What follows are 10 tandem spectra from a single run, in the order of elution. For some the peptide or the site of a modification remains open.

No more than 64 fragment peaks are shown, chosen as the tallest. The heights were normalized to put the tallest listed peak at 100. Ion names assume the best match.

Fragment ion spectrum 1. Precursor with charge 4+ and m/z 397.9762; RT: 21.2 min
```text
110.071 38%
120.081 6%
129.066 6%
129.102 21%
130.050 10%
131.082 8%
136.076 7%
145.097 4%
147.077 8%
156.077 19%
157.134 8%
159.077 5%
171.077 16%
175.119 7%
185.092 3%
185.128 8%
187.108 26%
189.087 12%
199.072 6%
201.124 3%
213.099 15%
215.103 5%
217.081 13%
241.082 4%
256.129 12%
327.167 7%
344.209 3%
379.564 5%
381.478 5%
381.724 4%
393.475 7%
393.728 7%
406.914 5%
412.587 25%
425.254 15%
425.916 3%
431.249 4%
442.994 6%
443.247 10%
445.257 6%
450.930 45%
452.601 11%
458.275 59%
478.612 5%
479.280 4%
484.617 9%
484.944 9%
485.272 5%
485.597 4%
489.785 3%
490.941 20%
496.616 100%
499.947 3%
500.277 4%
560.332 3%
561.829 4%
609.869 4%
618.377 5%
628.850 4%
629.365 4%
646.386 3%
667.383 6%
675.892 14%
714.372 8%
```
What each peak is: none
Peptide call: unassigned
Neutral mass: 1587.876 Da

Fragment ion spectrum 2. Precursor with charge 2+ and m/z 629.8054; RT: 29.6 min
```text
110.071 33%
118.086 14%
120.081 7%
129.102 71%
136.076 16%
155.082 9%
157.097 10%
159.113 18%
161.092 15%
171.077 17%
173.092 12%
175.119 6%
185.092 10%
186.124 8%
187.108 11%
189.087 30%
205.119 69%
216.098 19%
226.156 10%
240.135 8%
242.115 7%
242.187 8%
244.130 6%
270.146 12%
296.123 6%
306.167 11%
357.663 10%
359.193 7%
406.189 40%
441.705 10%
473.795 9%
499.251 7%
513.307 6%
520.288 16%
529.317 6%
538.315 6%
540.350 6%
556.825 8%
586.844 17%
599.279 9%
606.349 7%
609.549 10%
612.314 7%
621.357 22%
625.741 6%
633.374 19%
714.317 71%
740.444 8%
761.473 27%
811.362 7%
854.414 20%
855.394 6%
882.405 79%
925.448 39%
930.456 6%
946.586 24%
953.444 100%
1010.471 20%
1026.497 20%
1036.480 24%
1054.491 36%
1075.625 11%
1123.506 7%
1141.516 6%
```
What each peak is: y1 at 118.086, int TS-CO at 161.092, int TS-H2O at 171.077, a2 at 173.092, y2-H2O at 187.108, int TS at 189.087, y2 at 205.119, int SQ at 216.098, int PAA at 240.135, int AAT at 244.130, y3 at 306.167, b6 2+ at 357.663, y4-H2O at 359.193, b7 2+ at 406.189, b8 2+ at 441.705, b6 at 714.317, b7 at 811.362, a8 at 854.414, b8 at 882.405, a9 at 925.448, y9 at 930.456, b9 at 953.444, a10 at 1026.497, b10-H2O at 1036.480, b10 at 1054.491, b11-H2O at 1123.506, b11 at 1141.516
Peptide call: (ac)-ASQNRDPAATSV
Match probability: 99%
Molecular formula: C50H83N17O21; Monoisotopic mass: 1257.5949 Da; Precursor error: +1.0 ppm; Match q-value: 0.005; Organism: Homo sapiens; Neutral mass: 1257.596 Da

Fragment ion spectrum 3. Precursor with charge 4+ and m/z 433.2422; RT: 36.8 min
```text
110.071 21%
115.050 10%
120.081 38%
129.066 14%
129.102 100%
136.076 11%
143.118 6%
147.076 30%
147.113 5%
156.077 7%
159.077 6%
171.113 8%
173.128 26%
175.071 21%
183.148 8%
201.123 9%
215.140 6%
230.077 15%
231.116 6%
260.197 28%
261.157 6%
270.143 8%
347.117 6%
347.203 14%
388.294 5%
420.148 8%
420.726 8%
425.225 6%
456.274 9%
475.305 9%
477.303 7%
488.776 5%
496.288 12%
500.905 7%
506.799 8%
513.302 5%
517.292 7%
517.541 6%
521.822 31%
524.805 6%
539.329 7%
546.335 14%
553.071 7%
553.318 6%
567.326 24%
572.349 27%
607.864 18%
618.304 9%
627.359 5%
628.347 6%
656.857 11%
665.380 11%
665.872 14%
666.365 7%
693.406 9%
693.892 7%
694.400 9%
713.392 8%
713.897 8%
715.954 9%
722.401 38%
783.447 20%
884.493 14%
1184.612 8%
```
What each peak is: none
Peptide call: no confident match
Neutral mass: 1728.940 Da

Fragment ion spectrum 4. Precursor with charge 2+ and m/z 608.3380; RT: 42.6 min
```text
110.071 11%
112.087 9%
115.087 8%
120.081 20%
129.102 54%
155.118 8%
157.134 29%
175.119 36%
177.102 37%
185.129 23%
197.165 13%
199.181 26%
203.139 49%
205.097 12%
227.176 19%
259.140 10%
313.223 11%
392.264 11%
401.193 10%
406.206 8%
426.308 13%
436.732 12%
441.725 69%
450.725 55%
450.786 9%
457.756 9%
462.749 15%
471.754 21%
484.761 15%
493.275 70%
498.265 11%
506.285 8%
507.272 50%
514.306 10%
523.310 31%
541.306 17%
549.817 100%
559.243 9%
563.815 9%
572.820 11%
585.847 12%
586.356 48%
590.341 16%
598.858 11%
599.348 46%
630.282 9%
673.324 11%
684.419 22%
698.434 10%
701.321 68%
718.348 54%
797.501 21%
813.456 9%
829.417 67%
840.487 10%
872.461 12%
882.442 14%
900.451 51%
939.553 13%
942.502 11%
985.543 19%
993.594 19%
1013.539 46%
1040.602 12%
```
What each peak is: Imm-R-NH3 at 112.087, y2-H2O at 185.129, int LL-CO at 199.181, y2 at 203.139, int LL at 227.176, int KAL at 313.223, b8-H2O 2+ at 406.206, int KALL at 426.308, b9-H2O 2+ at 441.725, y9 2+ at 450.786, b10-H2O 2+ at 498.265, b10 2+ at 507.272, y11-H2O 2+ at 549.817, b5 at 559.243, b11 2+ at 563.815, b6 at 630.282, a7 at 673.324, b7 at 701.321, b8 at 829.417, a9 at 872.461, b9-H2O at 882.442, b9 at 900.451, a10 at 985.543, b10 at 1013.539
Peptide call: (ac)-GTDSRAAKALLA
Match probability: 98%
Molecular formula: C51H90N16O18; Monoisotopic mass: 1214.6619 Da; Precursor error: -0.4 ppm; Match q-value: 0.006; Organism: Homo sapiens; Neutral mass: 1214.661 Da

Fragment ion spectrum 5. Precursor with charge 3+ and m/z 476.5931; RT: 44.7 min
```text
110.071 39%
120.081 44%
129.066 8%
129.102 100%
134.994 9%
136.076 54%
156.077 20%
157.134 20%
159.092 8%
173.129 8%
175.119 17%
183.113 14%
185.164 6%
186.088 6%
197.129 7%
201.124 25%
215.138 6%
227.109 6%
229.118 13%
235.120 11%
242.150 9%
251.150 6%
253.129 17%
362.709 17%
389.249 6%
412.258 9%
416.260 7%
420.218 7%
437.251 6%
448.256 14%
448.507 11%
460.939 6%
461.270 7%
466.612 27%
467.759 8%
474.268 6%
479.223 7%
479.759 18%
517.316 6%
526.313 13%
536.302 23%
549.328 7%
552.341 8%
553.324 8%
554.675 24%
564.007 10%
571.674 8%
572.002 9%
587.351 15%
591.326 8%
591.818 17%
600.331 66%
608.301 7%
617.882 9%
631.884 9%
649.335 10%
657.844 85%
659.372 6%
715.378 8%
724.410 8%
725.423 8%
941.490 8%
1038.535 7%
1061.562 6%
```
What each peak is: none
Peptide call: not identified
Neutral mass: 1426.757 Da

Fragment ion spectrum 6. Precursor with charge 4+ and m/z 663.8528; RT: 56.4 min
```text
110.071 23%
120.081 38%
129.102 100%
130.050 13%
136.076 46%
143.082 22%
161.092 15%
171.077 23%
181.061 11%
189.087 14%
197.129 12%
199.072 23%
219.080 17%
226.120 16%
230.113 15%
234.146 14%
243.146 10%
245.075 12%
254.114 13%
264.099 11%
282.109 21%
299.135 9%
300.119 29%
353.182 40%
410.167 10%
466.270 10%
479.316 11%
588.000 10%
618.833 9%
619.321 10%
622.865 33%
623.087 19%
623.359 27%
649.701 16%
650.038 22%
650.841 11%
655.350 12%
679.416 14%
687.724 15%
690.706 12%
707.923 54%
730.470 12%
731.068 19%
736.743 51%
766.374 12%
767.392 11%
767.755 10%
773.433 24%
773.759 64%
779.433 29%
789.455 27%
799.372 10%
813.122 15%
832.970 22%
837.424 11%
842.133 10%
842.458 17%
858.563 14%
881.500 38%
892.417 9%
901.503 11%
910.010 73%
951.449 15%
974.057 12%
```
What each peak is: none
Peptide call: unidentified
Neutral mass: 2651.382 Da

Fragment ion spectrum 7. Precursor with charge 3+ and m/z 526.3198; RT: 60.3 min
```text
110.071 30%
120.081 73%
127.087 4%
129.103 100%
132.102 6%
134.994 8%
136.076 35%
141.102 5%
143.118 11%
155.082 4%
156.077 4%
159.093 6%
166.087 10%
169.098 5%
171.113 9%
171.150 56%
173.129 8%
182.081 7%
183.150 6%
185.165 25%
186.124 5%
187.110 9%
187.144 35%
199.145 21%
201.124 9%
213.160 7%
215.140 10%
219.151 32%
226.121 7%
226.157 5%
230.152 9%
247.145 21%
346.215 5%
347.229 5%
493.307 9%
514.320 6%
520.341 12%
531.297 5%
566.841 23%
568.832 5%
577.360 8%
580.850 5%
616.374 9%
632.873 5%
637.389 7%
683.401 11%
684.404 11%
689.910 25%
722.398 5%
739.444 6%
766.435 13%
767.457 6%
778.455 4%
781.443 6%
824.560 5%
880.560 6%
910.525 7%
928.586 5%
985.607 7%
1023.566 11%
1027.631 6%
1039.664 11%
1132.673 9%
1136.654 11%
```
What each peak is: Imm-F at 120.081, a2 at 171.150, b2 at 199.145, y2-H2O at 201.124, b3 at 346.215, y3 at 347.229, y9 2+ at 493.307, y10 2+ at 566.841, y11 2+ at 616.374, y12 2+ at 689.910, y13 2+ at 739.444, y8 at 928.586, y9 at 985.607, y10 at 1132.673
Peptide call: VVFVFGPDKKLKLS
Match probability: 98%
Molecular formula: C77H125N17O18; Monoisotopic mass: 1575.9389 Da; Precursor error: -0.8 ppm; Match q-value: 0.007; Organism: Homo sapiens; Neutral mass: 1575.938 Da

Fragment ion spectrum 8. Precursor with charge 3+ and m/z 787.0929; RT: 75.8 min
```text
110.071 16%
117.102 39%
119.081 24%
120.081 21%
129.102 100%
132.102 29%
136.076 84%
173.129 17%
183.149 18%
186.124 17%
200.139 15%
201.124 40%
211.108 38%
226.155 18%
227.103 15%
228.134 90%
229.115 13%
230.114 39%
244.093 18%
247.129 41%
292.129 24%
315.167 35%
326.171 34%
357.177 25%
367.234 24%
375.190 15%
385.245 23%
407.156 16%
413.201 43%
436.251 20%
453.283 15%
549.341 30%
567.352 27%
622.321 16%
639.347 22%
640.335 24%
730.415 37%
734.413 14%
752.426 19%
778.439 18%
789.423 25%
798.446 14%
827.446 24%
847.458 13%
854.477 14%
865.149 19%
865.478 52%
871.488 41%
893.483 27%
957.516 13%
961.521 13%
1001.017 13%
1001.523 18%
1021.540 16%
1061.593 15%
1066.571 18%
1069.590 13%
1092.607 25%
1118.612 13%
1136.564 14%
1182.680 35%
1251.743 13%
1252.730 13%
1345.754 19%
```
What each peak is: y1 at 132.102, Imm-Y at 136.076, a2 at 200.139, b2-NH3 at 211.108, b2 at 228.134, y2 at 247.129, b3 at 315.167, int PID at 326.171, y3-H2O at 357.177, y3 at 375.190, int YQD at 407.156, int SPID at 413.201, int PKNI at 453.283, b6-H2O at 622.321, b6 at 640.335, int PKYDLL at 730.415, b14-H2O 2+ at 789.423, b8 at 865.478, y18 2+ at 1066.571, b10 at 1092.607
Peptide call: VQSPIDPKNIPKYDLLYQDI
Match probability: 90%
Molecular formula: C109H171N25O33; Monoisotopic mass: 2358.2471 Da; Precursor error: +4.1 ppm; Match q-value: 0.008; Organism: Homo sapiens; Neutral mass: 2358.257 Da

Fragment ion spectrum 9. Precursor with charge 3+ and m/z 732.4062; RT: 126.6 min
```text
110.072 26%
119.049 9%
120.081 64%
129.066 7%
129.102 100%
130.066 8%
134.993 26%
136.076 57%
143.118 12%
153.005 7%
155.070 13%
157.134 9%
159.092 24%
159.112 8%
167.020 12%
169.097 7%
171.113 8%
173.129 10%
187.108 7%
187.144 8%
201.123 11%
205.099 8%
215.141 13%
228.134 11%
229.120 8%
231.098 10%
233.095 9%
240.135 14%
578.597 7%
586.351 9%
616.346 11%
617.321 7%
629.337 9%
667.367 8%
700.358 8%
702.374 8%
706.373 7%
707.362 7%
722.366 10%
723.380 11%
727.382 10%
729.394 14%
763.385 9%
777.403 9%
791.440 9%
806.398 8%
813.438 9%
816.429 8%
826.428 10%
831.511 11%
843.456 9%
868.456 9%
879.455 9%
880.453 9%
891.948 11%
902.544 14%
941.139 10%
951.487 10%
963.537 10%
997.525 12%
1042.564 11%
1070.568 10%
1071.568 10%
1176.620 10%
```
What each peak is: none
Peptide call: no peptide assigned
Neutral mass: 2194.197 Da

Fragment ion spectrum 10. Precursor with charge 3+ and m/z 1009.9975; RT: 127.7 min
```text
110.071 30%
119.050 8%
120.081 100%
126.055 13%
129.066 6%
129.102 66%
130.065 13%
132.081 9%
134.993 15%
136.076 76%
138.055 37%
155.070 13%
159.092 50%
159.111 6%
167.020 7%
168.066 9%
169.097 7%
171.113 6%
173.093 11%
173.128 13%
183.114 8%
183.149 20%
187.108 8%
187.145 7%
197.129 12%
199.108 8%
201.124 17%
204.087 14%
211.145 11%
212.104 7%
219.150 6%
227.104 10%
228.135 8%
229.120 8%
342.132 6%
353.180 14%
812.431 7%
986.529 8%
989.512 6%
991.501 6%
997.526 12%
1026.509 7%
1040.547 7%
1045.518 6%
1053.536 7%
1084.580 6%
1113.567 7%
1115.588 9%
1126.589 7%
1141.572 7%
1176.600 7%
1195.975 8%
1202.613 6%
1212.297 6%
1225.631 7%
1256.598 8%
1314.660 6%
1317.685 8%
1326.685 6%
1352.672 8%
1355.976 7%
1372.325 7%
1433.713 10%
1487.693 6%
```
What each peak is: none
Peptide call: no peptide assigned
Neutral mass: 3026.971 Da

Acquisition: The study covers Escherichia coli and Homo sapiens. Experimental condition: strain: A549; material: cells. The analysis was done without digesting the sample with a protease. Recorded with HCD fragmentation (instrument: Orbitrap Exploris 480).